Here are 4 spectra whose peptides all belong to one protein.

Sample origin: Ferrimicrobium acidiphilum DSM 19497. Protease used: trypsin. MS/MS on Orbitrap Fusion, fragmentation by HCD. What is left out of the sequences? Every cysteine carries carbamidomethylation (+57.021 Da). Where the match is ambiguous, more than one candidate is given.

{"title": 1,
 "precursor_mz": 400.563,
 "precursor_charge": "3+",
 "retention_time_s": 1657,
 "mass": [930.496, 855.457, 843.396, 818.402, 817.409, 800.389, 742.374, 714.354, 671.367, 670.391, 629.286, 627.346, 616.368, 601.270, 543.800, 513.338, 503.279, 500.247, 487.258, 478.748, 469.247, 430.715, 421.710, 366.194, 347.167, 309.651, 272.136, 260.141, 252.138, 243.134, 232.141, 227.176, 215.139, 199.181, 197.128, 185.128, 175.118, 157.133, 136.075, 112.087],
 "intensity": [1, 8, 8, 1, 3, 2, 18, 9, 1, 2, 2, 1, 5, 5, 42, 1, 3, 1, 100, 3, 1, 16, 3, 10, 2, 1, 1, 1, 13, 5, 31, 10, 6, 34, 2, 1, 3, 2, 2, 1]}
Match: LLLEIDRDGR, secure
Peak assignments: 175.118 is y1 | 232.141 is y2 | 347.167 is y3 | 252.138 is y4^2+ | 309.651 is y5^2+ | 366.194 is y6^2+ | 430.715 is y7^2+ | 487.258 is y8^2+ | 543.800 is y9^2+ | 227.176 is b2 | 243.134 is y4-H2O^2+ | 601.270 is y5-NH3 | 714.354 is y6-NH3 | 843.396 is y7-NH3 | 421.710 is y7-H2O^2+ | 478.748 is y8-NH3^2+ | 199.181 is a2 | 272.136 is internal-DR | 500.247 is internal-IDRD | 112.087 is R-NH3 immonium

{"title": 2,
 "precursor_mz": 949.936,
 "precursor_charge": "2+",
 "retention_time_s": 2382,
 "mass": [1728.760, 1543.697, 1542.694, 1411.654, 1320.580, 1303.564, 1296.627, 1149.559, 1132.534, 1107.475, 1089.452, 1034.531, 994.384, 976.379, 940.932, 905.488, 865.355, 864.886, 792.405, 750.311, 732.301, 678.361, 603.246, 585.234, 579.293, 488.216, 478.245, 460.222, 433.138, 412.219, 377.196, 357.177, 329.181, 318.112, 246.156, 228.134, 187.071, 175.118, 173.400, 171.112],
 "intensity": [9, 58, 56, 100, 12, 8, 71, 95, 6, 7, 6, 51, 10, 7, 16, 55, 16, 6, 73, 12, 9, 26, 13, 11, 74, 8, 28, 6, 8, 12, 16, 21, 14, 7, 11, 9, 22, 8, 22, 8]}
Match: GLGEMDFDELNVTTMAR, secure
Peak assignments: 175.118 is y1 | 246.156 is y2 | 377.196 is y3 | 478.245 is y4 | 579.293 is y5 | 678.361 is y6 | 792.405 is y7 | 905.488 is y8 | 1034.531 is y9 | 1149.559 is y10 | 1296.627 is y11 | 1411.654 is y12 | 1542.694 is y13 | 1728.760 is y15 | 864.886 is y15^2+ | 171.112 is b2 | 228.134 is b3 | 357.177 is b4 | 488.216 is b5 | 603.246 is b6 | 750.311 is b7 | 994.384 is b9 | 1107.475 is b10 | 1320.580 is b12 | 1132.534 is y10-NH3 | 585.234 is b6-H2O | 732.301 is b7-H2O | 976.379 is b9-H2O | 1089.452 is b10-H2O | 1303.564 is b12-NH3 | 329.181 is a4 | 460.222 is a5 | 940.932 is parent-H2O^2+ | 187.071 is internal-GE | 318.112 is internal-GEM | 433.138 is internal-GEMD | 1543.697 is y13 13C

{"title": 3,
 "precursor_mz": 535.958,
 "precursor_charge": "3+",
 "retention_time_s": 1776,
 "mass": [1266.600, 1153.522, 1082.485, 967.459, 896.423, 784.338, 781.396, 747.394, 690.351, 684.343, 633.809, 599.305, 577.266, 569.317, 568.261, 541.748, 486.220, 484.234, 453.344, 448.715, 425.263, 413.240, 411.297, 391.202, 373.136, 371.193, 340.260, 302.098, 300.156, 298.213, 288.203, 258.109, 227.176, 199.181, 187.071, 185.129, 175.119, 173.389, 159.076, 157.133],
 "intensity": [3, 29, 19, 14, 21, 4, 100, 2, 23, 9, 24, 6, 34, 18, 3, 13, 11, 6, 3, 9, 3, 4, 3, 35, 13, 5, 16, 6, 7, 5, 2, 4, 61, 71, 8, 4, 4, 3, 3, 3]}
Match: IIILADADPDGSHIR, secure
Peak assignments: 175.119 is y1 | 288.203 is y2 | 425.263 is y3 | 569.317 is y5 | 684.343 is y6 | 781.396 is y7 | 391.202 is y7^2+ | 896.423 is y8 | 448.715 is y8^2+ | 967.459 is y9 | 484.234 is y9^2+ | 1082.485 is y10 | 541.748 is y10^2+ | 1153.522 is y11 | 577.266 is y11^2+ | 1266.600 is y12 | 633.809 is y12^2+ | 690.351 is y13^2+ | 227.176 is b2 | 340.260 is b3 | 453.344 is b4 | 568.261 is y11-H2O^2+ | 199.181 is a2 | 157.133 is internal-LA-CO | 159.076 is internal-AD-CO | 185.129 is internal-LA | 187.071 is internal-AD | 258.109 is internal-ADA | 298.213 is internal-ILA | 300.156 is internal-LAD | 302.098 is internal-DAD | 371.193 is internal-LADA | 373.136 is internal-ADAD | 411.297 is internal-IILA | 413.240 is internal-ILAD

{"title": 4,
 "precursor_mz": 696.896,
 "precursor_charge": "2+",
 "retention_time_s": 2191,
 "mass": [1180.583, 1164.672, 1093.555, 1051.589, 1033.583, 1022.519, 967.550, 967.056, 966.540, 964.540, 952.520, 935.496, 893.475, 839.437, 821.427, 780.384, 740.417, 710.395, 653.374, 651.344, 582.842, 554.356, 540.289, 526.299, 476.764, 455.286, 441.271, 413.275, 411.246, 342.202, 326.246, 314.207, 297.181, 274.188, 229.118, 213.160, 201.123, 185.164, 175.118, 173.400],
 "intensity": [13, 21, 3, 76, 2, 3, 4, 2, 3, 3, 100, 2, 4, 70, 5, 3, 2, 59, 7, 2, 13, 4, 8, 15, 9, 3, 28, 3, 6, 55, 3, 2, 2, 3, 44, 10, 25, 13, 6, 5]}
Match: DIIVLEGLEHVR, secure
Peak assignments: 175.118 is y1 | 274.188 is y2 | 411.246 is y3 | 540.289 is y4 | 653.374 is y5 | 710.395 is y6 | 839.437 is y7 | 952.520 is y8 | 476.764 is y8^2+ | 1051.589 is y9 | 526.299 is y9^2+ | 1164.672 is y10 | 582.842 is y10^2+ | 229.118 is b2 | 342.202 is b3 | 441.271 is b4 | 554.356 is b5 | 740.417 is b7 | 821.427 is y7-H2O | 935.496 is y8-NH3 | 1033.583 is y9-H2O | 964.540 is b9-H2O | 201.123 is a2 | 314.207 is a3 | 413.275 is a4 | 326.246 is internal-IIV | 455.286 is internal-IVLE
Probable second peptide in the scan: VLSAEIEALYER (2+, m/z 696.87): 213.160 is b2 | 651.344 is y5 | 780.384 is y6 | 893.475 is y7 | 1022.519 is y8 | 1093.555 is y9 | 1180.583 is y10

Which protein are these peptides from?
DNA topoisomerase (ATP-hydrolyzing) (gyrBR, A0A0D8FW09).

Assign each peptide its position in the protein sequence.
DIIVLEGLEHVR (13-24), LLLEIDRDGR (134-143), IIILADADPDGSHIR (501-515), GLGEMDFDELNVTTMAR (579-595).

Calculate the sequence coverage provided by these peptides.
The peptides include 54 of the 642 residues of the protein (8%).